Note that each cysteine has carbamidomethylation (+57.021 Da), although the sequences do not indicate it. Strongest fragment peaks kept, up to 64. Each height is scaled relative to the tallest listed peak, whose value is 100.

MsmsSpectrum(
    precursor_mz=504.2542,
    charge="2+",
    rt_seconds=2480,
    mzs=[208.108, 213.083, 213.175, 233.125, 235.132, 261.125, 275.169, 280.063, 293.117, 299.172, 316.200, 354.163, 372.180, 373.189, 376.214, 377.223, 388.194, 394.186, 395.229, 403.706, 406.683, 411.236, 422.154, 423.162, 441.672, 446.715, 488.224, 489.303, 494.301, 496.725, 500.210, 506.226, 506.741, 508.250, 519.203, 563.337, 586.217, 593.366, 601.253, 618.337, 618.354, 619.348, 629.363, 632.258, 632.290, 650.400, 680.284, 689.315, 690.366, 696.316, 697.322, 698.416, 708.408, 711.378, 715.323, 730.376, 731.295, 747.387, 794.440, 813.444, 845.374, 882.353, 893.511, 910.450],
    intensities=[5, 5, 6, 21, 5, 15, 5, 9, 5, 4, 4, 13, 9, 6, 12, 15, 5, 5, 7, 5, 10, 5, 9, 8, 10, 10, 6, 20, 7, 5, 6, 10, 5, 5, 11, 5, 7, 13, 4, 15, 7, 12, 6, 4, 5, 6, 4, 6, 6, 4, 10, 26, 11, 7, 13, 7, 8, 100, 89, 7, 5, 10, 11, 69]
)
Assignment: PYEEITQK
Chance of being right: 99%
Alternative assignments: n/a
Theoretical neutral mass: 1006.4971 Da
Matched intensity: 38%
Cleavages seen: 6 of 7
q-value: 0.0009
Protein's organism: Flavobacterium johnsoniae
Precursor neutral mass: 1006.494 Da
Cleavage: one end was not made by the enzyme
Order not shown by the fragments: Q7-K8
Ions assigned: 233.125 [a2] | 261.125 [b2] | 275.169 [y2] | 376.214 [y3] | 422.154 [int YEE] | 489.303 [y4] | 519.203 [b4] | 618.354 [y5] | 632.290 [b5] | 715.323 [b6-H2O] | 747.387 [y6] | 910.450 [y7]

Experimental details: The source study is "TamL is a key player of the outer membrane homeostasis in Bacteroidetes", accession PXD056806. The origin of the sample is Flavobacterium johnsoniae. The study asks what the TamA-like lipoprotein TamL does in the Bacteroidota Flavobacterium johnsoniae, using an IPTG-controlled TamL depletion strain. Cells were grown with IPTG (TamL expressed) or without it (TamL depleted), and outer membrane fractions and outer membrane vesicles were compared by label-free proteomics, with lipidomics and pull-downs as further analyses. Conditions of this sample: medium: CYE medium. Cleavage enzyme: trypsin. The peptides were measured on timsTOF Pro.